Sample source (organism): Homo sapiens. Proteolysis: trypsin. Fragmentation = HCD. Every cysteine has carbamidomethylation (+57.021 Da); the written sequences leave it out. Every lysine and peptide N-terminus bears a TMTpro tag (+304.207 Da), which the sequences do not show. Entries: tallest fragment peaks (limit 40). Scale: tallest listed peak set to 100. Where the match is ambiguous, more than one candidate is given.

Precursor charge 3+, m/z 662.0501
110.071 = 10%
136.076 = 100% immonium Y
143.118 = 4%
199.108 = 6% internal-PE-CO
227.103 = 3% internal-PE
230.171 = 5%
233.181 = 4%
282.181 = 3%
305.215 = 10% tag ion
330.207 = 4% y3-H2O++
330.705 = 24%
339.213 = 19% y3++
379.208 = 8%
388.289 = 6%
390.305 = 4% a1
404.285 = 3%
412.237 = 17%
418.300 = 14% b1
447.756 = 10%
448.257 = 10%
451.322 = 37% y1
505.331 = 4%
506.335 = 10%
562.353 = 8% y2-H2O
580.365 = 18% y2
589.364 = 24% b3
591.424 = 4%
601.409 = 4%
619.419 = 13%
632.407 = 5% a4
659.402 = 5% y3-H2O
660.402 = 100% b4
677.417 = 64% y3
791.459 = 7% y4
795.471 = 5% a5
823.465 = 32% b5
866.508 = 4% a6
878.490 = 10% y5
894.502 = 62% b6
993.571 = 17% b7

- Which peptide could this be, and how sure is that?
  IGNAYAVLSNPEK
Assignment confidence: 0.99

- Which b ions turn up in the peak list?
  b1, b3, b4, b5, b6 and b7.

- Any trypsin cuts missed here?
  No.

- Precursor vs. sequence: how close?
  That is an error of -0.1 ppm, since the calculated m/z is 662.0502.

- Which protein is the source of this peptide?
  DnaJ homolog subfamily B member 14 (DNAJB14, Q8TBM8), residues 152 to 164.